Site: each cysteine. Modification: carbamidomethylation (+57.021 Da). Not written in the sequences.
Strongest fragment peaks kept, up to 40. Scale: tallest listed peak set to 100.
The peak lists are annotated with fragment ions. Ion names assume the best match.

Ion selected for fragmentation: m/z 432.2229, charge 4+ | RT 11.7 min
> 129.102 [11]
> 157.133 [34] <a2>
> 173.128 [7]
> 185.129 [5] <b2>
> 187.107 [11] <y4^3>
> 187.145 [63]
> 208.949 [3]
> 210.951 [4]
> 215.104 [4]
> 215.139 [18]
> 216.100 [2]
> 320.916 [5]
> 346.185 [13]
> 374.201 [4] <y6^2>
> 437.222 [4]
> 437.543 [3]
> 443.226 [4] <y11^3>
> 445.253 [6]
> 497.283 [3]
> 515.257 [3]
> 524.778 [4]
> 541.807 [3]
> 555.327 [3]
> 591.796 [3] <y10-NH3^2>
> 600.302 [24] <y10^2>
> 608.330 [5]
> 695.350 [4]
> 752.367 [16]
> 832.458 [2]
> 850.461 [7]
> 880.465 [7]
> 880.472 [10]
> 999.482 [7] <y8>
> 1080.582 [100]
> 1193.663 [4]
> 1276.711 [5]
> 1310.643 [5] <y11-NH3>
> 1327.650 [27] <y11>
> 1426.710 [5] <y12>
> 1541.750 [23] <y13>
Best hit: AIDVQSIHDTSRPMR 0.99
PTMs: none; Monoisotopic mass: 1724.8628 Da; Explained intensity: 32%; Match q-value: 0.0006
Probable second peptide in the scan: TISIKGSYVGNR (3+), giving b2 215.14, y3 346.19, y4 445.25, y6 695.35, y7 752.37, y8 880.47, y10 1080.58, y11 1193.66

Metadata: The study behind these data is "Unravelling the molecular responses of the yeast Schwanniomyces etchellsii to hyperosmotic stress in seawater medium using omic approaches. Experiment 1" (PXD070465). The sample: organism: Schwanniomyces etchellsii; strain: CECT 11406; material: yeast cells. The protease here was trypsin. The mass spectrometer used for acquisition was TripleTOF 6600+.